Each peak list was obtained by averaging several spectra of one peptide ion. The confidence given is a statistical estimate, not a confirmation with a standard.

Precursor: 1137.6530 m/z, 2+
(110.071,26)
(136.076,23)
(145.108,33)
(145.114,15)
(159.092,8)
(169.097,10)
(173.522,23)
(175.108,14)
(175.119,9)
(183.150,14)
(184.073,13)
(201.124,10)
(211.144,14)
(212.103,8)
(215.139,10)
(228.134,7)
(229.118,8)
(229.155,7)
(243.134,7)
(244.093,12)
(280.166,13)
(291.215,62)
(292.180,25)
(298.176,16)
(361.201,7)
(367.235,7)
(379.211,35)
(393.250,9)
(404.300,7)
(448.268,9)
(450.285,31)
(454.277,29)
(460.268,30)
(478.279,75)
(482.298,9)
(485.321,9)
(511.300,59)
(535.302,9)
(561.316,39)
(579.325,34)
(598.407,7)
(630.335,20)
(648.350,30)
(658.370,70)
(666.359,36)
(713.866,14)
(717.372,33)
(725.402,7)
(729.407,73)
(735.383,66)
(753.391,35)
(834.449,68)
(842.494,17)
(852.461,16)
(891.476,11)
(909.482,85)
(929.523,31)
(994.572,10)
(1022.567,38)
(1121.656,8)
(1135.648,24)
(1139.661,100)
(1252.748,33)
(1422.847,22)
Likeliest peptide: (itraq4)-FSVTSSVGILPLSIAFGYK(itraq4), firm, 99%
Elemental formula: C103[13C]6H172N22[15N]2O28
Share of listed intensity explained: 82%
Bonds covered: 17 of 18
Residues the ladder does not order: P11-L12
Peak assignments: {"imm. Y": 136.076, "whole tag": 145.108, "internal-LP-CO": 183.150, "internal-VT": 201.124, "internal-LP": 211.144, "internal-PLS-H2O": 280.166, "y1": 291.215, "b1": 292.180, "internal-PLS": 298.176, "b2-H2O": 361.201, "b2": 379.211, "a3": 450.285, "y2": 454.277, "b3-H2O": 460.268, "b3": 478.279, "internal-PLSIA": 482.298, "y3": 511.300, "b4-H2O": 561.316, "b4": 579.325, "b5-H2O": 648.350, "y4": 658.370, "b5": 666.359, "a6": 725.402, "y5": 729.407, "b6-H2O": 735.383, "b6": 753.391, "b7-H2O": 834.449, "y6": 842.494, "b7": 852.461, "b8-H2O": 891.476, "b8": 909.482, "y7": 929.523, "a9": 994.572, "b9": 1022.567, "y9-H2O": 1121.656, "b10": 1135.648, "y9": 1139.661, "y10": 1252.748, "y12": 1422.847}

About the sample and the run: The material is from Plasmodium falciparum. Fragmented using HCD.